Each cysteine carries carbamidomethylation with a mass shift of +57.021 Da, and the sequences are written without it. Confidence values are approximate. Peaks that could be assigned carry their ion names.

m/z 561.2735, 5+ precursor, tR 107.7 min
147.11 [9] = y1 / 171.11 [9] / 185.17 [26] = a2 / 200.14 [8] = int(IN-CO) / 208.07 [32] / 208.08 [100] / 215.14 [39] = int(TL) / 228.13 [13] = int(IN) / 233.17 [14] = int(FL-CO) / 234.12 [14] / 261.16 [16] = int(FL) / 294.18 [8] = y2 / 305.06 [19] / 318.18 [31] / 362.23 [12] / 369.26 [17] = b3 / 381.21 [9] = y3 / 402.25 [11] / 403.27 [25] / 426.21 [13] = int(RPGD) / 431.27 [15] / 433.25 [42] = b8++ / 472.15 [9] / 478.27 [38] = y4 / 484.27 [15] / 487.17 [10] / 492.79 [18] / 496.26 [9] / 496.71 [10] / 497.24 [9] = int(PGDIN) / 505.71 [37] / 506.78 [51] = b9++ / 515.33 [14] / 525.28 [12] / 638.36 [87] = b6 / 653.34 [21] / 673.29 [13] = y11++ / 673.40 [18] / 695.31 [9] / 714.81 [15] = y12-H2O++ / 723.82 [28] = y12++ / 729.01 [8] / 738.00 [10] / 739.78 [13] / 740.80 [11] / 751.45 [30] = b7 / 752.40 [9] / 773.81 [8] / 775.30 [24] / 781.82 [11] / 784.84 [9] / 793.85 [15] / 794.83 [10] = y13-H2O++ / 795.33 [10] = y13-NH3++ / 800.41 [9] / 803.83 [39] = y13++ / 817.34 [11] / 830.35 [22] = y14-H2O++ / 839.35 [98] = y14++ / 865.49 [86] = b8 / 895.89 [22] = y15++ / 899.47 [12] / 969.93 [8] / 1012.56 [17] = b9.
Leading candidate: LVRPGDINFLACTLECEGQLPSFK, carrying a calcium ion in place of two protons (+37.947 Da) at an undetermined site
Conf.: 90%
Protein's organism: Mus musculus

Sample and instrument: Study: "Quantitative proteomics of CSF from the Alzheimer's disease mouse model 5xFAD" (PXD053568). The specimen is from Mus musculus. The study tests how amyloid pathology in the 5xFAD Alzheimer's disease mouse model changes the cerebrospinal fluid proteome, using an improved CSF collection method. CSF from 7-month-old 5xFAD mice and wild-type littermates (n = 5 each) was analysed by label-free LC-MS/MS with both data-dependent and data-independent acquisition. Conditions of this sample: material: cerebrospinal fluid. The protein sample was treated with trypsin for digestion. The instrument was Q Exactive HF, and the fragmentation method was HCD.